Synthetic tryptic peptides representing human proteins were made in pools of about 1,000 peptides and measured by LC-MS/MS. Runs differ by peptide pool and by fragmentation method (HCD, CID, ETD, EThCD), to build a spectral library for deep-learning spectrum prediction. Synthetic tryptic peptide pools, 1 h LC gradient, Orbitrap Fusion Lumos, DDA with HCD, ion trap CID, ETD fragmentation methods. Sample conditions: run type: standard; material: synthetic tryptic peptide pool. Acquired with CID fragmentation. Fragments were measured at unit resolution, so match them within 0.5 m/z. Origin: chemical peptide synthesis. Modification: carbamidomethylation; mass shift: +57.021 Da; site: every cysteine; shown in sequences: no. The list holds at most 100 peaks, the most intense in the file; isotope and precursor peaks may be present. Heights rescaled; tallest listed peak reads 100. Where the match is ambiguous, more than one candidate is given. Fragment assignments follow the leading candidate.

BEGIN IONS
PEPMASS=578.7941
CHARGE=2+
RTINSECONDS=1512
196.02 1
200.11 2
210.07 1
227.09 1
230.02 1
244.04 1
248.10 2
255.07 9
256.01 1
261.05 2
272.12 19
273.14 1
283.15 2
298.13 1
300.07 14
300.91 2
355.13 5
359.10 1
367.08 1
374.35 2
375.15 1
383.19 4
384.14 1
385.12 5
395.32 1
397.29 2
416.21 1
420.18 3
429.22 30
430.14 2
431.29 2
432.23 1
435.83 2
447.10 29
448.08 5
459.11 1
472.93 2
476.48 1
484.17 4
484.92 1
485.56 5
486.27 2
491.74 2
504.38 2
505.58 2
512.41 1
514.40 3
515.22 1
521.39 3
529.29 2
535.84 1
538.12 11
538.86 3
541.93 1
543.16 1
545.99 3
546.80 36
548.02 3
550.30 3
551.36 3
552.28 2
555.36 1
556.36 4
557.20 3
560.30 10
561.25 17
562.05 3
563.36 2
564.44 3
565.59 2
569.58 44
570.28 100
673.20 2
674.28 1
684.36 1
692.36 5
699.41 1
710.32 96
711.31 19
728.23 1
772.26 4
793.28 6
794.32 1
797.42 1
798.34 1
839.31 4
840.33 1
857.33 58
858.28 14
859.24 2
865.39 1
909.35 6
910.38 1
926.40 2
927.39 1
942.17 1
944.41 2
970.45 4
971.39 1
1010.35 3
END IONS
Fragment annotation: 248.10 (y2 +TK), 385.12 (y3 +H), 484.17 (y4 +V), 710.32 (y6 +PE), 857.33 (y7 +M[Oxidation]), 970.45 (y8 +L), 300.07 (b2 +WL), 447.10 (b3 +M[Oxidation]), 673.20 (b5 +PE), 772.26 (b6 +V), 909.35 (b7 +H), 1010.35 (b8 +T), 692.36 (y6-H2O), 839.31 (y7-H2O), 272.12 (a2), 429.22 (y7^2 or b3-H2O), 569.58 (precursor-H2O^2), 448.08 (b3 isotope), 674.28 (b5 isotope), 711.31 (y6 isotope), 858.28 (y7 isotope), 910.38 (b7 isotope), 971.39 (y8 isotope)
Likeliest peptide: WLM[Oxidation]PEVHTK
ID confidence: almost certain
Modifications: oxidation on M3; Elemental formula: C53H81N13O14S; Monoisotopic mass: 1155.5747 Da; Precursor error: -0.9 ppm; Share of listed intensity explained: 53%; Backbone bonds with an ion: 7 of 8; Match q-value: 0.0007